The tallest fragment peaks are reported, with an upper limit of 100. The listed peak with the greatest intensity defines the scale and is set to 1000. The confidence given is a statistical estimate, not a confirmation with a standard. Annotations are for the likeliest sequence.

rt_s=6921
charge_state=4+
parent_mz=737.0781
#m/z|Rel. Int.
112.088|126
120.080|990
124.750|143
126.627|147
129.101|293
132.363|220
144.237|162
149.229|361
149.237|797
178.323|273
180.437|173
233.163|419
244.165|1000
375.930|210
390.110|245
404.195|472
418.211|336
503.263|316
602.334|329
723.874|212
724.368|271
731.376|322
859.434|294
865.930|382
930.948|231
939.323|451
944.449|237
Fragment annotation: 120.080 is imm. F, 129.101 is y1-H2O, 233.163 is a2, 244.165 is y2, 418.211 is y3, 865.930 is y15 2+, 939.323 is b7
Best candidate: IFC(cam)NDC(cam)EFEGNLDTKDELEVVC(pam)PK
Assignment confidence: possible, 40%
Next best: something else (possible, 60%)
Observed mass: 2944.283 Da

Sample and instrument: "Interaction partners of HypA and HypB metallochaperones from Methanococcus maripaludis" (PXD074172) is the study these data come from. Sampled organism(s): Methanococcus maripaludis. Recorded for this sample: material: Strep-Tactin affinity-purified protein complexes. The sample was digested using trypsin. Recorded on Orbitrap Fusion Lumos.